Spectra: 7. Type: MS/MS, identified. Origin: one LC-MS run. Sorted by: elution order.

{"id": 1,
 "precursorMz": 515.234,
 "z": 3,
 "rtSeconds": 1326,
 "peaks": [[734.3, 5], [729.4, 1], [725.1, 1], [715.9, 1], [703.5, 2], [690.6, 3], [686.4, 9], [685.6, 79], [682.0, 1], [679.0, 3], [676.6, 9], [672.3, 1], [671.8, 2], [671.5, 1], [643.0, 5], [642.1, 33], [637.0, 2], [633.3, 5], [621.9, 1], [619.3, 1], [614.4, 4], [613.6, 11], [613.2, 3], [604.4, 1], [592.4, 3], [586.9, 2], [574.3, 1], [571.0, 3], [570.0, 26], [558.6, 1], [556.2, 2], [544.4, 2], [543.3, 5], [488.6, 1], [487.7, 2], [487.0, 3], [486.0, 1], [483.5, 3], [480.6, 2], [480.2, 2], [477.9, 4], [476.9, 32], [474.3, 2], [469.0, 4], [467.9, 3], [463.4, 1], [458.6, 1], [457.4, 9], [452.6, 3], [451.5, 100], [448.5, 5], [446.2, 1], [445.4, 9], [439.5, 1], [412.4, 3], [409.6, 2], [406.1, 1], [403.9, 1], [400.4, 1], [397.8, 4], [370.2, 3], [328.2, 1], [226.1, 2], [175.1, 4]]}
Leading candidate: SSSGSWGTGGHPSPSR [0.99]
Chemical formula: C63H94N22O24
Calculated mass: 1542.6811 Da
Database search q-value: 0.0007
Source protein: Transcription factor 4 (Tcf4, Q60722)
Position in protein: 54-69
Ions assigned: 397.8 -> y8 2+ | 457.4 -> y14 3+ | 476.9 -> y10 2+ | 543.3 -> y5 | 544.4 -> y5 13C | 570.0 -> y11 2+ | 592.4 -> b6 | 613.6 -> y12 2+ | 642.1 -> y13 2+ or b14 2+ | 685.6 -> y14 2+ or b15 2+

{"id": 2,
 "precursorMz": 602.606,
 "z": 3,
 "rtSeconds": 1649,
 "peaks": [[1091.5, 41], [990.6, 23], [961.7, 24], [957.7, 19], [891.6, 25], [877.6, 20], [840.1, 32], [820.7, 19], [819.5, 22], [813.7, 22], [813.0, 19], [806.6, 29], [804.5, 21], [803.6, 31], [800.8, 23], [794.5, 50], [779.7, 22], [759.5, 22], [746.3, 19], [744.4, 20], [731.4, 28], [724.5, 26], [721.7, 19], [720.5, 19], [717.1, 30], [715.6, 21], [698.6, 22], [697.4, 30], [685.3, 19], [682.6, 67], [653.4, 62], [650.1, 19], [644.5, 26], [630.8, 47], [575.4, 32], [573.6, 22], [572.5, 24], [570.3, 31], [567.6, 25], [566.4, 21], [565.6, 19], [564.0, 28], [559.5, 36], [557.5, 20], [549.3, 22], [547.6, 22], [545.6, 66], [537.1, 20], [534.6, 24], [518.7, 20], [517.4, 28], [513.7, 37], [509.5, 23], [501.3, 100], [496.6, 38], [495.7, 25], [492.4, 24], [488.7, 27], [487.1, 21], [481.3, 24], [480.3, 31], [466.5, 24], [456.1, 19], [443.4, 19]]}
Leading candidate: SITSNNDDEDLTPEQK [0.90]
Chemical formula: C72H116N20O34
Calculated mass: 1804.7963 Da
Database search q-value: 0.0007
Ions assigned: 480.3 -> y8 2+ | 488.7 -> b9 2+ | 501.3 -> y4 | 653.4 -> b12 2+ | 697.4 -> y6-H2O | 715.6 -> y6 | 803.6 -> y14 2+ | 1091.5 -> b10

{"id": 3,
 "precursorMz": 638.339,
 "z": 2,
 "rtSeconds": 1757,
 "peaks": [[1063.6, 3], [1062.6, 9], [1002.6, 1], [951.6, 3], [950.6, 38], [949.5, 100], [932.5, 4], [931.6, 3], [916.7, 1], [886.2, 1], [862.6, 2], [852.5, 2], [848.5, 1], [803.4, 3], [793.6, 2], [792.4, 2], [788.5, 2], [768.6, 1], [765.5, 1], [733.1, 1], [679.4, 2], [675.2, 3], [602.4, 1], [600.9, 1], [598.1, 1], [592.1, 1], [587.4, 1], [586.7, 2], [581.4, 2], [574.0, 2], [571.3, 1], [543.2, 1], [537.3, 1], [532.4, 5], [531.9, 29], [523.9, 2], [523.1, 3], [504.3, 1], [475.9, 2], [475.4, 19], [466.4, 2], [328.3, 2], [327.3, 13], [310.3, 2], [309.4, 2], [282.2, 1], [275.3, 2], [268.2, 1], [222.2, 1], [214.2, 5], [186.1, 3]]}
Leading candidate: NVIPSFNNDKK [0.99]
Chemical formula: C56H90N16O18
Calculated mass: 1274.6619 Da
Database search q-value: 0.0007
Source protein: Transcription factor Atoh1 (Atoh1, P48985)
Position in protein: 181-191
Ions assigned: 186.1 -> a2 | 214.2 -> b2 | 327.3 -> b3 | 475.4 -> y8 2+ | 531.9 -> y9 2+ | 852.5 -> y7 | 931.6 -> y8-H2O | 932.5 -> y8-NH3 | 949.5 -> y8 | 950.6 -> y8 13C | 1062.6 -> y9 | 1063.6 -> y9 13C

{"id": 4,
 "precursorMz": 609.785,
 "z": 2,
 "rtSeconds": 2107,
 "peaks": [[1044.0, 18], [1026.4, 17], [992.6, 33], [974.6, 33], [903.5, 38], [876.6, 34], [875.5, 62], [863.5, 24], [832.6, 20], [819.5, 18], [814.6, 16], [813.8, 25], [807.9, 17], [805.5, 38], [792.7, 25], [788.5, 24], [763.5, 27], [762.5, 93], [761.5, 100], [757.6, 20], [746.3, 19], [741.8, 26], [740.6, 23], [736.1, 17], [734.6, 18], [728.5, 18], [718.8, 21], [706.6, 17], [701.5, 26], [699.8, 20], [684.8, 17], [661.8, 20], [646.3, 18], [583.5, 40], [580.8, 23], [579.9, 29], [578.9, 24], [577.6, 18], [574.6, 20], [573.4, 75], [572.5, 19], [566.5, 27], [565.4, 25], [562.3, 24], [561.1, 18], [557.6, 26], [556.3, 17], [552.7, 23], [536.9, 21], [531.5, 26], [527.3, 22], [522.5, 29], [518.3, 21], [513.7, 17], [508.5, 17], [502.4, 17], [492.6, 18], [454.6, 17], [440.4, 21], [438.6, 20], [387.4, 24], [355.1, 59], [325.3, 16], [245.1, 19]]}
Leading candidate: DEADSQGELVR [0.99]
Chemical formula: C48H79N15O22
Calculated mass: 1217.5524 Da
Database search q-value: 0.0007
Source protein: Transcription factor Atoh1 (Atoh1, P48985)
Position in protein: 95-105
Ions assigned: 245.1 -> b2 | 387.4 -> y3 | 518.3 -> b5 | 556.3 -> y5-NH3 | 573.4 -> y5 | 646.3 -> b6 | 701.5 -> y6 | 788.5 -> y7 | 903.5 -> y8 | 974.6 -> y9 | 1026.4 -> b10-H2O

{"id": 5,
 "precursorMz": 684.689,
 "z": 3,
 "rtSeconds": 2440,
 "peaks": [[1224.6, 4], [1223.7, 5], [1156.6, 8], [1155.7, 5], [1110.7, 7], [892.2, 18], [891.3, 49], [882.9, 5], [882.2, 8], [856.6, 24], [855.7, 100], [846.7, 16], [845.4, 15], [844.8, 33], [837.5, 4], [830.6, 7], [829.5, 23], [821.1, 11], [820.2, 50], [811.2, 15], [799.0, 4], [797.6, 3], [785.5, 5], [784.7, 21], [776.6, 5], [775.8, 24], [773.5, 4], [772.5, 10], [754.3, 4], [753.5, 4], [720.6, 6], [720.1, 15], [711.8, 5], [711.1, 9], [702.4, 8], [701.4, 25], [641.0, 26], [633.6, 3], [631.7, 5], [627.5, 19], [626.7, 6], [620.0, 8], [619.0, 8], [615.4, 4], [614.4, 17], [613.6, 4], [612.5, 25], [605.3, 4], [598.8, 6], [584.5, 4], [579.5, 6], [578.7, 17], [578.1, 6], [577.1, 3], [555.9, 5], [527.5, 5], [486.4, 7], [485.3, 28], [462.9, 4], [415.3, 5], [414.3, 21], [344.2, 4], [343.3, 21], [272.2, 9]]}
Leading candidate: AAQYLLHSPELGASEAAAPR [0.99]
Chemical formula: C90H142N26O29
Calculated mass: 2051.0436 Da
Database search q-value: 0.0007
Source protein: Transcription factor Atoh1 (Atoh1, P48985)
Position in protein: 75-94
Ions assigned: 272.2 -> y2 | 343.3 -> y3 | 414.3 -> y4 | 462.9 -> y10-H2O 2+ | 485.3 -> y5 | 486.4 -> y5 13C | 555.9 -> b10 2+ | 612.5 -> b11 2+ | 614.4 -> y6 | 615.4 -> y6 13C | 641.0 -> b12 2+ | 701.4 -> y7 | 702.4 -> y7 13C | 711.1 -> b14-H2O 2+ | 720.1 -> b14 2+ | 753.5 -> y15 2+ | 772.5 -> y8 | 773.5 -> y8 13C | 784.7 -> b15 2+ | 797.6 -> b7 | 820.2 -> b16 2+ | 829.5 -> y9 | 830.6 -> y9 13C | 846.7 -> b17-H2O 2+ | 855.7 -> b17 2+ | 882.2 -> b18-H2O 2+ | 891.3 -> b18 2+ or y17 2+ | 1110.7 -> b10 | 1223.7 -> b11 | 1224.6 -> b11 13C

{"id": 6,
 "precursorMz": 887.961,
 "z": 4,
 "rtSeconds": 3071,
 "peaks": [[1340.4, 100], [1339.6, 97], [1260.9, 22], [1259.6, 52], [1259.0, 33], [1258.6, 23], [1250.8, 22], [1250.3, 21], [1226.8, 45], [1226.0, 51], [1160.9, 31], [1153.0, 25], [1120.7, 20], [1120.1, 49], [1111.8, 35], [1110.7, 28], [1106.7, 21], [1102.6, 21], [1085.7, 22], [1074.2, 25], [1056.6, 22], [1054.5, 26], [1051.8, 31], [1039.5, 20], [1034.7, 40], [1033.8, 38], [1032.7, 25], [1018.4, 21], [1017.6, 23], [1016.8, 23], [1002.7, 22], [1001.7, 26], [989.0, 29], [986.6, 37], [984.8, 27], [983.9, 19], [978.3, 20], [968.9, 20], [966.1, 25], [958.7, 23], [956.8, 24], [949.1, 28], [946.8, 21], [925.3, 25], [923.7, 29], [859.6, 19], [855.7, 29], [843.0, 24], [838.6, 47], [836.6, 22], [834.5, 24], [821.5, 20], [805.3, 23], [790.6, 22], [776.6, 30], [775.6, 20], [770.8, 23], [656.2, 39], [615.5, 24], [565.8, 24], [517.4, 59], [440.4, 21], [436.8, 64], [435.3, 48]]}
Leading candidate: GSHSLLPNQVPVPQLPVQSATSPDLNPPQDPYR [0.90]
Chemical formula: C157H246N44O50
Calculated mass: 3547.8059 Da
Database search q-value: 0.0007
Source protein: Transcription factor 4 (Tcf4, Q60722)
Position in protein: 462-494
Ions assigned: 435.3 -> y3 | 436.8 -> y7 2+ | 517.4 -> b10 2+ | 565.8 -> b11 2+ | 615.5 -> b12 2+ | 775.6 -> y6 | 946.8 -> b18 2+ | 986.6 -> y8 | 1016.8 -> b20-H2O 2+ or b10-NH3 | 1033.8 -> b10 | 1120.1 -> b22 2+ | 1160.9 -> y21 2+ | 1226.0 -> b24 2+ | 1259.0 -> y23 2+ | 1339.6 -> b26 2+

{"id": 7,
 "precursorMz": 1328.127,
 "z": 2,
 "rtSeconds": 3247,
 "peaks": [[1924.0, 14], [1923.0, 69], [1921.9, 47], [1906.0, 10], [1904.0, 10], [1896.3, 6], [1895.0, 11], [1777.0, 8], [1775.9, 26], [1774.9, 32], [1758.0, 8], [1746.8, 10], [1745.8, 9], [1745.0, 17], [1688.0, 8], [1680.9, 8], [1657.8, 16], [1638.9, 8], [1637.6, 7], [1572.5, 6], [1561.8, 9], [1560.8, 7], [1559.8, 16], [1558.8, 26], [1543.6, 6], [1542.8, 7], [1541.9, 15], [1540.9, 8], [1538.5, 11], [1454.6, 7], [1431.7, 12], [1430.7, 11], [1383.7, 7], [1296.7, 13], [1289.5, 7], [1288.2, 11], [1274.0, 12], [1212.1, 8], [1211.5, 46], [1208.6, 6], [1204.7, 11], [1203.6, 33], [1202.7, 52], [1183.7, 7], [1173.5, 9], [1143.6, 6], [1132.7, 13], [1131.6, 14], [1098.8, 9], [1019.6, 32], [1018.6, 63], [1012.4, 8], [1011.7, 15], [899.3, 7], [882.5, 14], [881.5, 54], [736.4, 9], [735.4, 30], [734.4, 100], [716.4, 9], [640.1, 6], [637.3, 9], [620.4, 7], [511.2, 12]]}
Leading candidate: FSGPASSGGYSVQLDALHFPAFEDR [0.99]
Chemical formula: C120H171N31O38
Calculated mass: 2654.2401 Da
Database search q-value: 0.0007
Source protein: Transcription factor Atoh1 (Atoh1, P48985)
Position in protein: 273-297
Ions assigned: 620.4 -> y5-NH3 | 637.3 -> y5 | 734.4 -> y6 | 735.4 -> y6 13C | 881.5 -> y7 | 882.5 -> y7 13C | 1011.7 -> y18 2+ | 1018.6 -> y8 | 1019.6 -> y8 13C | 1098.8 -> y20 2+ | 1131.6 -> y9 | 1132.7 -> y9 13C | 1183.7 -> b23 2+ | 1202.7 -> y10 | 1203.6 -> y10 13C | 1208.6 -> b13-NH3 | 1211.5 -> y23 2+ | 1430.7 -> y12 | 1431.7 -> y12 13C | 1540.9 -> y13-H2O | 1558.8 -> y13 | 1559.8 -> y13 13C | 1657.8 -> y14 | 1745.0 -> y15 | 1774.9 -> b18 | 1775.9 -> b18 13C | 1904.0 -> b19-H2O | 1921.9 -> b19 | 1923.0 -> b19 13C

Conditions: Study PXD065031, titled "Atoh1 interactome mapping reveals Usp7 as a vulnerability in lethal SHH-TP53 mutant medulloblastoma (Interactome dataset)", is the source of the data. Organism(s): Mus musculus. Experimental condition: material: SHH medulloblastoma tumor; health: SHH medulloblastoma; extract: Flag/HA tandem affinity purification, on-bead trypsin digest. Peptides were generated by digestion with trypsin. Fragment spectra were generated by CID and measured on LTQ Orbitrap Velos. MS2 resolution: low (0.5 m/z tolerance).